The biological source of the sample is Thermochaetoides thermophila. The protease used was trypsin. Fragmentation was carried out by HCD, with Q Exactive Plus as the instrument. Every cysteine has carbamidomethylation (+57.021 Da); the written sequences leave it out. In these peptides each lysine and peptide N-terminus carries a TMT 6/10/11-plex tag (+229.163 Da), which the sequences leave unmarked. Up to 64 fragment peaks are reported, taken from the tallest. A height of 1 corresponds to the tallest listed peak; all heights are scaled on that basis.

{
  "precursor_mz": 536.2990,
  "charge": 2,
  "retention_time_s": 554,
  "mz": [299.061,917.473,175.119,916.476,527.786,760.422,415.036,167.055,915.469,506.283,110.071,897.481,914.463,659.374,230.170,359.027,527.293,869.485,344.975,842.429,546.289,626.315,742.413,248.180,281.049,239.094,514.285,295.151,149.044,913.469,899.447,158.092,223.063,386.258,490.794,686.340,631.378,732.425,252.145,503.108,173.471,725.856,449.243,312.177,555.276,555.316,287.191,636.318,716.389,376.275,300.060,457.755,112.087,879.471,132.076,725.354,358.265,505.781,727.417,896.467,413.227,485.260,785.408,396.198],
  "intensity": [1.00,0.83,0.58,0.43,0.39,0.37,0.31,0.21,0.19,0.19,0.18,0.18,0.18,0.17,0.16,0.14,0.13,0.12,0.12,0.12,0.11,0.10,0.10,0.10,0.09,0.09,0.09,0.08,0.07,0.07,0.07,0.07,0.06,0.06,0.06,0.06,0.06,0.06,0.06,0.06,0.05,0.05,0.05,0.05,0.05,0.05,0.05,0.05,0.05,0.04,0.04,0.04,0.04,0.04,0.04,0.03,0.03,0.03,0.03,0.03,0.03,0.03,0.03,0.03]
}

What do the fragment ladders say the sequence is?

Precursor m/z 536.2990, charge 2+, neutral mass 1070.583 Da.

Here is the y series, read from the C-terminus and starting from water plus a proton (19.018):
y1 175.119: +156.101 = R
y2 312.177: +137.058 = H
y3 413.227: +101.050 = T
y5 686.340: +273.113 = maybe C(+57.02) + L/I, or S + W; order not shown
y6 785.408: +99.068 = V
Last y ion to whole peptide (MH+): 286.18 = G with the terminal +229.16

b series, N-terminal end first, starting from the mass of a proton (1.007):
b1 287.191: +286.184 = G with the terminal +229.16
b2 386.258: +99.067 = V
b3 546.289: +160.031 = C(+57.02)
b4 659.374: +113.085 = L/I
b5 760.422: +101.048 = T
b6 897.481: +137.059 = H
From the last b ion up to MH+ less water: 156.10 = R

Calculated mass 1070.586 Da; matched peptide GVCLTHR. The steps do not tell L from I, so the letters chosen there are not shown by the ladders.

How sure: 99%
Peak identities:
175.119 → y_1
312.177 → y_2
413.227 → y_3
686.340 → y_5
785.408 → y_6
287.191 → b_1
386.258 → b_2
546.289 → b_3
659.374 → b_4
760.422 → b_5
897.481 → b_6
449.243 → b_6^2
158.092 → y_1-NH3
295.151 → y_2-NH3
396.198 → y_3-NH3
742.413 → b_5-H2O
879.471 → b_6-H2O
358.265 → a_2
631.378 → a_4
732.425 → a_5
869.485 → a_6
527.293 → precursor-H2O^2
527.786 → precursor-NH3^2
110.071 → immonium H
112.087 → immonium R-NH3
230.170 → cleaved tag